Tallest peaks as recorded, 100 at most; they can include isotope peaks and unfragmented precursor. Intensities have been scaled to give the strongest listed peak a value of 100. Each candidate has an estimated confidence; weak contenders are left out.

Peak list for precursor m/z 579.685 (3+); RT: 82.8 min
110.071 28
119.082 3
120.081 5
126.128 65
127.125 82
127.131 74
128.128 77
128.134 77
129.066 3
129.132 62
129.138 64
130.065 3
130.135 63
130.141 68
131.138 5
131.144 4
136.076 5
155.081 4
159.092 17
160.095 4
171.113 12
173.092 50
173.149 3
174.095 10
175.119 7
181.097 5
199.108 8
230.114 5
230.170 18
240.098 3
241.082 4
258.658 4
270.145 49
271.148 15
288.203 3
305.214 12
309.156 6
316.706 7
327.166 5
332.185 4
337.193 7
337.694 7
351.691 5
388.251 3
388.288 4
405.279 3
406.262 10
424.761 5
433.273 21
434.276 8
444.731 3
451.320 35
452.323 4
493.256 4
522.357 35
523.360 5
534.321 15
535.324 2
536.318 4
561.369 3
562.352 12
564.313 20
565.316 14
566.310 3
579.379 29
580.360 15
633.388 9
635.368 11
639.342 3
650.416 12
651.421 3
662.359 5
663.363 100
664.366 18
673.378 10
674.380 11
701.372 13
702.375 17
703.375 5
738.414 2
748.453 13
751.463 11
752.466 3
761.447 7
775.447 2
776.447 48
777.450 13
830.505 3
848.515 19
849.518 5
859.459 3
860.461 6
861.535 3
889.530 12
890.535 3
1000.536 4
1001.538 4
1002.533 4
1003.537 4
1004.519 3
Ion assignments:
m/z 126.128: reporter
m/z 127.125: reporter
m/z 127.131: reporter
m/z 128.128: reporter
m/z 128.134: reporter
m/z 129.132: reporter
m/z 129.138: reporter
m/z 130.135: reporter
m/z 130.141: reporter
m/z 131.138: reporter
m/z 131.144: reporter
m/z 305.214: tag ion
m/z 309.156: PTQ-H2O internal
m/z 327.166: PTQ internal
m/z 406.262: b1
m/z 424.761: y5++
m/z 451.320: y1
m/z 452.323: y1 isotope
m/z 522.357: y2
m/z 523.360: y2 isotope
m/z 534.321: b2
m/z 535.324: b2 isotope
m/z 633.388: y3-NH3
m/z 635.368: a3
m/z 650.416: y3
m/z 651.421: y3 isotope
m/z 663.363: b3
m/z 664.366: b3 isotope
m/z 748.453: a4
m/z 751.463: y4
m/z 752.466: y4 isotope
m/z 776.447: b4
m/z 777.450: b4 isotope
m/z 830.505: y5-H2O
m/z 848.515: y5
m/z 849.518: y5 isotope
m/z 861.535: a5
m/z 889.530: b5
m/z 890.535: b5 isotope
Likeliest peptide: (tmtpro)-TQEIIPTQAK(tmtpro), 99%
Mods: a TMTpro tag on the N-terminus and a TMTpro tag on K10
Monoisotopic mass: 1736.0329 Da
Bond coverage: 9 of 9
From protein: Conserved oligomeric Golgi complex subunit 1 (COG1, Q8WTW3)
Position in protein: 657-666
Protein's organism: Homo sapiens
Precursor neutral mass: 1736.033 Da

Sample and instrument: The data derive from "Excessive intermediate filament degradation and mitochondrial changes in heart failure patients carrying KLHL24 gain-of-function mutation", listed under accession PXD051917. Derived from Homo sapiens. Digested with trypsin. The spectra come from Orbitrap Exploris 480, and fragmentation was by HCD.